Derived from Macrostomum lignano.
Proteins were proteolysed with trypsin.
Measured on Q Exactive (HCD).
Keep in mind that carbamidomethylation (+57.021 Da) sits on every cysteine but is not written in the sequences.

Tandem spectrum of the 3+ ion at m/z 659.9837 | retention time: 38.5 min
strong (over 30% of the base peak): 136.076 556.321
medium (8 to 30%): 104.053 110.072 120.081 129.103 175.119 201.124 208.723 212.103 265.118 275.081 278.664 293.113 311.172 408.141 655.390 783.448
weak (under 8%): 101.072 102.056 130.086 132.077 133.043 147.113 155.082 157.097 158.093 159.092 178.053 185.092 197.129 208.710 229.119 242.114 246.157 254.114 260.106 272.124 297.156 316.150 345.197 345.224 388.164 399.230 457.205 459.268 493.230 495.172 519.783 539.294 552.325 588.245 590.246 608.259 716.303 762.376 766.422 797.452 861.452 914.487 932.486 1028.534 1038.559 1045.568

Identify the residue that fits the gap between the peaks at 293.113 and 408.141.
They sit 115.028 apart, and that matches aspartate (D) (residue mass 115.027).

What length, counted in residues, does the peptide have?
Residue count: 18.

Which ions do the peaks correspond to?
175.119 = y(1), 246.157 = y(2), 345.224 = y(3), 459.268 = y(4), 556.321 = y(5), 278.664 = y(5)++, 655.390 = y(6), 783.448 = y(7), 914.487 = y(8), 1028.534 = y(9), 293.113 = b(2), 408.141 = b(3), 608.259 = b(5), 158.093 = y(1)-NH3, 539.294 = y(5)-NH3, 766.422 = y(7)-NH3, 590.246 = b(5)-H2O, 265.118 = a(2), 157.097 = int(SP-CO), 185.092 = int(SP), 197.129 = int(VP), 201.124 = int(IS), 212.103 = int(PN), 229.119 = int(DI), 254.114 = int(SPS-H2O), 260.106 = int(MQ), 272.124 = int(SPS), 311.172 = int(VPN), 316.150 = int(DIS), 457.205 = int(PSSAN), 588.245 = int(PSSANM), 101.072 = immonium Q, 102.056 = immonium E, 104.053 = immonium M, 136.076 = immonium Y

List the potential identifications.
YEDISPSSANMQVPNVAR
Chance of being right: 99%

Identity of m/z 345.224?
m/z: 345.224 | Ion: y(3) | Description: the last 3 residues (VAR), charge 1+

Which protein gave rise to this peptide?
Eukaryotic translation initiation factor 5A (A0A1I8HX51), residues 73 to 90.

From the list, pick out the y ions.
y1, y2, y3, y4, y5, y6, y7, y8 and y9.

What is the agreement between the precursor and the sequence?
We calculate m/z 659.9827, so the error is +1.6 ppm.